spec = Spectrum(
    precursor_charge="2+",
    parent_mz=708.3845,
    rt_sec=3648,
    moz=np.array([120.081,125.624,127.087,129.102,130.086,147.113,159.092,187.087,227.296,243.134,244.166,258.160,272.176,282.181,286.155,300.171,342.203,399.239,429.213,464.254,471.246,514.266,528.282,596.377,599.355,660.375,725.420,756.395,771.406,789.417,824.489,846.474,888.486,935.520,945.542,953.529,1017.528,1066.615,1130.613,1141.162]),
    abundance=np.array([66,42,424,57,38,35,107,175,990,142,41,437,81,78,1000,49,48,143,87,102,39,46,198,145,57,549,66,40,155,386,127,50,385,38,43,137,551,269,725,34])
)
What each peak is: 147.113 (y1+) | 464.254 (y4+) | 660.375 (y6+) | 789.417 (y7+) | 888.486 (y8+) | 1017.528 (y9+) | 1130.613 (y10+) | 286.155 (b2+) | 399.239 (b3+) | 528.282 (b4+) | 756.395 (b6+) | 129.102 (y1-H2O+) | 130.086 (y1-NH3+) | 596.377 (y6-CH4SO+) | 725.420 (y7-CH4SO+) | 771.406 (y7-H2O+) | 824.489 (y8-CH4SO+) | 953.529 (y9-CH4SO+) | 1066.615 (y10-CH4SO+) | 258.160 (a2+) | 243.134 (internal LE) | 272.176 (internal WL-CO) | 300.171 (internal WL) | 342.203 (internal LEV) | 429.213 (internal WLE) | 471.246 (internal LEVE) | 514.266 (internal PVGM(ox)L) | 159.092 (imm W)
What it could be:
1. VWLEVEPVGM(ox)LK, very strong
Calculated mass: 1414.7530 Da
Precursor error: +1.0 ppm
Cleavages seen: 7 of 11
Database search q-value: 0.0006

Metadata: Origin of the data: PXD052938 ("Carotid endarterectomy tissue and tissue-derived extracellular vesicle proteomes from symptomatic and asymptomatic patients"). Sample from Homo sapiens. The sample was digested using trypsin. MS/MS on Orbitrap Exploris 480, fragmentation by HCD.